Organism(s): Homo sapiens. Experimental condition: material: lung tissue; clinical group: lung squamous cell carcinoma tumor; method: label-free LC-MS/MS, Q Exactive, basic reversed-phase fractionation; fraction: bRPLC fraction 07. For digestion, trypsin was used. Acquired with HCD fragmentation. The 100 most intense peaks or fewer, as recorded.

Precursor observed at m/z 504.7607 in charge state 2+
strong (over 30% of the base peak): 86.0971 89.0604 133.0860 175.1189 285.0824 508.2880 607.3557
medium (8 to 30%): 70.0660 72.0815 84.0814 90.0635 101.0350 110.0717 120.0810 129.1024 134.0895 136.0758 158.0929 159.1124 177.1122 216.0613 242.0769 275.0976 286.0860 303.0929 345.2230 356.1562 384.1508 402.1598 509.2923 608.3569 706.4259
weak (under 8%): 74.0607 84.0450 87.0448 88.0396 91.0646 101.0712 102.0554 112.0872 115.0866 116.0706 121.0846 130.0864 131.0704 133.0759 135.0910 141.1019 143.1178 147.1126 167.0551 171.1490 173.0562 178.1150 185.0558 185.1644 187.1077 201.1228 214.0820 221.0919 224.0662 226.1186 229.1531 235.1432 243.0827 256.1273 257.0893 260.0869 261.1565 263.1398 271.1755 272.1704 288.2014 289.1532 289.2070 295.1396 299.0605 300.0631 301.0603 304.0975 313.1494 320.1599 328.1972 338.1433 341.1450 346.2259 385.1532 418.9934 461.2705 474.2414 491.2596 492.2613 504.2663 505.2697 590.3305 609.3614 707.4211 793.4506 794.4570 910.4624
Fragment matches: 175.1189 (y1), 288.2014 (y2), 345.2230 (y3), 508.2880 (y4), 607.3557 (y5), 706.4259 (y6), 793.4506 (y7), 101.0350 (b1), 216.0613 (b2), 303.0929 (b3), 402.1598 (b4), 158.0929 (y1-NH3), 271.1755 (y2-NH3), 328.1972 (y3-NH3), 491.2596 (y4-NH3), 590.3305 (y5-NH3), 285.0824 (b3-H2O), 384.1508 (b4-H2O), 275.0976 (a3), 159.1124 (int(SV-CO)), 187.1077 (int(SV)), 221.0919 (int(YG)), 235.1432 (int(VY-CO)), 263.1398 (int(VY)), 320.1599 (int(VYG)), 72.0815 (immonium V), 86.0971 (immonium L/I), 88.0396 (immonium D), 112.0872 (immonium R-NH3), 136.0758 (immonium Y), 286.0860 (b3-H2O iso1), 304.0975 (b3 iso1), 346.2259 (y3 iso1), 385.1532 (b4-H2O iso1), 492.2613 (y4-NH3 iso1), 509.2923 (y4 iso1), 608.3569 (y5 iso1), 609.3614 (y5 iso2), 794.4570 (y7 iso1)
Peptide call: (carb)-GDSVVYGLR (confidence 99%)
Error: +3.2 ppm
Matched intensity: 57%
From protein: Osteopontin (SPP1, P10451)
Location: 160-168
Measured neutral mass: 1007.507 Da